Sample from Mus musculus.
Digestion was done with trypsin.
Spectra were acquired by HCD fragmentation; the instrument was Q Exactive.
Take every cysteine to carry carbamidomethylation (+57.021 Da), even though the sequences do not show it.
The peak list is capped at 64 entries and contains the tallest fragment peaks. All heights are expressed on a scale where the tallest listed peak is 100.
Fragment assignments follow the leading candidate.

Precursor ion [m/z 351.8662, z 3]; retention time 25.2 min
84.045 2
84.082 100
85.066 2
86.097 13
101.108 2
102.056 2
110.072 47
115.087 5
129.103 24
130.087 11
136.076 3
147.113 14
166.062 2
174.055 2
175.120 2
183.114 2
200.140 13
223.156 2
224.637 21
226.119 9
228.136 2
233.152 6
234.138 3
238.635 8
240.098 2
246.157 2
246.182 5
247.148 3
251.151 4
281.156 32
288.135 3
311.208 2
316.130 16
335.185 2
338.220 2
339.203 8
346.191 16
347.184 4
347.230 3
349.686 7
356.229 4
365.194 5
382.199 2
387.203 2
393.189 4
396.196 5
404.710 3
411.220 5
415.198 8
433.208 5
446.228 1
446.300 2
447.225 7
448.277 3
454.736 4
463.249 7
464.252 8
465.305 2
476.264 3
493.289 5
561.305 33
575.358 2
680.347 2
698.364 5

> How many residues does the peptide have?
Residue count: 8.

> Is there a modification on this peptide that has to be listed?
Yes. On the peptide: dioxidation on W6.

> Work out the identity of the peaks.
y1 +K (147.113), y2 +V (246.182), y3 +W[+31.9898] (464.252), y4 +P (561.305), y4++ (281.156), y5 +H (698.364), y5++ (349.686), y7++ +NI (463.249), b3 +KNI (356.229), b4 +H (493.289), b4++ (247.148), b6++ +PW[+31.9898] (404.710), y1-H2O (129.103), y1-NH3 (130.087), y3-NH3 (447.225), y7-NH3++ (454.736), b2-NH3 (226.119), b3-H2O (338.220), b3-NH3 (339.203), b4-NH3 (476.264), b4-NH3++ (238.635), b6-NH3++ (396.196), a1 (101.108), parent-NH3+++ (346.191), int(NI-CO) (200.140), int(IH-CO) (223.156), int(NI) (228.136), int(IH) (251.151), int(PW[+31.9898]-CO) (288.135), int(PW[+31.9898]) (316.130), int(NIH) (365.194), int(PW[+31.9898]V) (415.198), imm(K-NH3) (84.082), imm(L/I) (86.097), imm(H) (110.072)

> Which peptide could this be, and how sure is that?
- KNIHPW[+31.9898]VK - probable, 90%

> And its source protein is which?
Carbamoyl-phosphate synthase [ammonia], mitochondrial (Cps1, Q8C196), residues 935 to 942.

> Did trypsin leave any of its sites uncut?
The sequence shows 1: after K1.